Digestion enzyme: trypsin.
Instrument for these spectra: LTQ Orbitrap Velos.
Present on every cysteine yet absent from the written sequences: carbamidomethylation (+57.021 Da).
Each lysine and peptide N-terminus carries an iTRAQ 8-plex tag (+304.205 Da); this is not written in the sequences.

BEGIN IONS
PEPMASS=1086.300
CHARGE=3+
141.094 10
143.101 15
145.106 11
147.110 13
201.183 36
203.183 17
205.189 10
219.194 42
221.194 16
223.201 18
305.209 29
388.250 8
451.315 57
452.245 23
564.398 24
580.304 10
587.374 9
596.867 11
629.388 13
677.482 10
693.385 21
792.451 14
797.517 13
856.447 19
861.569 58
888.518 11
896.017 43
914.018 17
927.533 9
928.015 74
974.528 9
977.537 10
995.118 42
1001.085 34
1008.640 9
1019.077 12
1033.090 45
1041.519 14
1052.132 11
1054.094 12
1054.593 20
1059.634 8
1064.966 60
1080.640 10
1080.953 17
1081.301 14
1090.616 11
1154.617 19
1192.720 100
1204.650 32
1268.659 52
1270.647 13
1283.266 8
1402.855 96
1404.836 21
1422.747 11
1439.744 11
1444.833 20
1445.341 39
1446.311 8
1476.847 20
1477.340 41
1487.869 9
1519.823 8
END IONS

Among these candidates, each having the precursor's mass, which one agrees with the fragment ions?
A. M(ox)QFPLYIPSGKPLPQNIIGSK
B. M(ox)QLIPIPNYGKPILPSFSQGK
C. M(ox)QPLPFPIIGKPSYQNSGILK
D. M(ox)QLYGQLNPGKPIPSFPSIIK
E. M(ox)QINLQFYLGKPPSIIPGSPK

The answer is D, M(ox)QLYGQLNPGKPIPSFPSIIK. b and y ions with a match: 3 for A, 5 for B, 5 for C, 20 for D and 4 for E.

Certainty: 99%
Annotated peaks:
451.315: y1
564.398: y2
677.482: y3
861.569: y5
1008.640: y6
1192.720: y8
596.867: y8 2+
1402.855: y10
995.118: y13 2+
1052.132: y14 2+
452.245: b1
580.304: b2
693.385: b3
856.447: b4
1041.519: b6
1154.617: b7
1268.659: b8
1422.747: b10
928.015: b11 2+
1033.090: b13 2+
629.388: b3-CH4SO
792.451: b4-CH4SO
977.537: b6-CH4SO
1090.616: b7-CH4SO
1204.650: b8-CH4SO
1064.966: p-CH4SO 3+
1080.640: p-NH3 3+
797.517: int PGKPI
305.209: tag ion